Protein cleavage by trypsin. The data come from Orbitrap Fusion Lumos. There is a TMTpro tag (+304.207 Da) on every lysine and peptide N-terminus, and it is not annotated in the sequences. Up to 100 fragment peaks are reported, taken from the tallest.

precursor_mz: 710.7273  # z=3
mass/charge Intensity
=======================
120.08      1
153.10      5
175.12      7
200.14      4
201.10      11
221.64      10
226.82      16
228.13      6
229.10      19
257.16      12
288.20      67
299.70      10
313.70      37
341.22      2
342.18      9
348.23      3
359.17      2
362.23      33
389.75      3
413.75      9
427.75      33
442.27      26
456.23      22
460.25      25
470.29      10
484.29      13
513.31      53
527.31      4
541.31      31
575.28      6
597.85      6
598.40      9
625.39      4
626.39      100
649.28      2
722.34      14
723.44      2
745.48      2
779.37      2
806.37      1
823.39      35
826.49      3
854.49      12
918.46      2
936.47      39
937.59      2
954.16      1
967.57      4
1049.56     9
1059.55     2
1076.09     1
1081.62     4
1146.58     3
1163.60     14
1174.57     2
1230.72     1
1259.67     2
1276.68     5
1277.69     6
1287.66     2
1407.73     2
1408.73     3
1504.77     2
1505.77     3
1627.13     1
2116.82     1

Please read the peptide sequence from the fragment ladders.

The neutral mass of the precursor (m/z 710.7273, 3+) is 2129.160 Da.

With water plus a proton (19.018) as the starting point, the y ladder from the C-terminus reads:
y1 175.12: +156.10 = R
y2 288.20: +113.08 = L/I
y4 460.25: +172.05 = perhaps D + G (order unknown)
y5 575.28: +115.03 = D
y6 722.34: +147.06 = F
y7 823.39: +101.05 = T
y8 936.47: +113.08 = L/I
y9 1049.56: +113.09 = L/I
y10 1163.60: +114.04 = N
y11 1276.68: +113.08 = L/I
y12 1407.73: +131.05 = M
y13 1504.77: +97.04 = P
The last y ion falls 625.40 short of MH+, which corresponds to a gap (residues unknown)

b ions: N-terminus first, starting mass one proton (1.007):
b1 442.27: +441.26 = H with the terminal +304.21
b2 513.31: +71.04 = A
b3 626.39: +113.08 = L/I
b4 723.44: +97.05 = P
b5 854.49: +131.05 = M
b6 967.57: +113.08 = L/I
b7 1081.62: +114.05 = N

Putting the steps together: HALPMLNLLTFD<gap 172.05>LR. This is not a full sequence. Mass does not tell L from I, so L stands for either.

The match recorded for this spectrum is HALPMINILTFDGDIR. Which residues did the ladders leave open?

GD weighs 172.048, for the gap of 172.05.
Whole peptide: calculated 2129.163 Da, measured 2129.160.

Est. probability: 99%
Peak labels:
y1	175.12
y2	288.20
y4	460.25
y5	575.28
y6	722.34
y7	823.39
y8	936.47
y9	1049.56
y10	1163.60
y11	1276.68
y12	1407.73
y13	1504.77
b1	442.27
b1(2+)	221.64
b2	513.31
b2(2+)	257.16
b3	626.39
b3(2+)	313.70
b4	723.44
b4(2+)	362.23
b5	854.49
b5(2+)	427.75
b6	967.57
b6(2+)	484.29
b7	1081.62
b7(2+)	541.31
b8(2+)	597.85
y7-NH3	806.37
y8-H2O	918.46
y10-NH3	1146.58
a3	598.40
a5	826.49
int. IN-CO	200.14
int. PM-CO	201.10
int. IN	228.13
int. PM	229.10
int. INI	341.22
int. LPM	342.18
int. MIN	359.17
int. PMIN	456.23
imm. F	120.08
y11+i	1277.69
y12+i	1408.73